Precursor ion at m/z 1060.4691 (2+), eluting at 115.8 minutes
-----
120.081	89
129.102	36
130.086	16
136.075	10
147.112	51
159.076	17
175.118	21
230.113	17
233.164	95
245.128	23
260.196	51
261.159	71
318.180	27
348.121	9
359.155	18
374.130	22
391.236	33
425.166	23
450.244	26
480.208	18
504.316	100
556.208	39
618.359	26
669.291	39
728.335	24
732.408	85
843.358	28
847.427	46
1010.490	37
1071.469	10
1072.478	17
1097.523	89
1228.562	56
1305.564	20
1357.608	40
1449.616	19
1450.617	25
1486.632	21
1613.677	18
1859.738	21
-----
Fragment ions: y_1 = 147.112, y_2 = 260.196, y_4 = 504.316, y_5 = 618.359, y_6 = 732.408, y_7 = 847.427, y_8 = 1010.490, y_9 = 1097.523, y_10 = 1228.562, y_11 = 1357.608, b_2 = 261.159, b_3 = 318.180, y_1-18 = 129.102, y_1-17 = 130.086, a_2 = 233.164, PF internal = 245.128, EMS internal = 348.121, GSND internal = 374.130, imm. F = 120.081, imm. Y = 136.075
Suggested sequence: FLGSNDEEMSYDNNPFIK - high, 99%
Elemental formula: C93H134N22O33S
Theoretical neutral mass: 2118.9204 Da
Matched intensity: 68%
Backbone bonds with an ion: 12 of 17
Protein match: Collagen alpha-1(XI) chain (COL11A1, P12107)
Taxon: Homo sapiens
Observed mass: 2118.924 Da
Order not fixed by the main ion series: F1-L2, S4-E7, P15-F16

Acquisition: Sampled organism(s): Homo sapiens. Conditions of this sample: method: strong cation exchange fractionation; extract: strong cation exchange peptide fraction; fraction: SCX fraction 4. Peptides were generated by digestion with trypsin. Peptides were fragmented with HCD.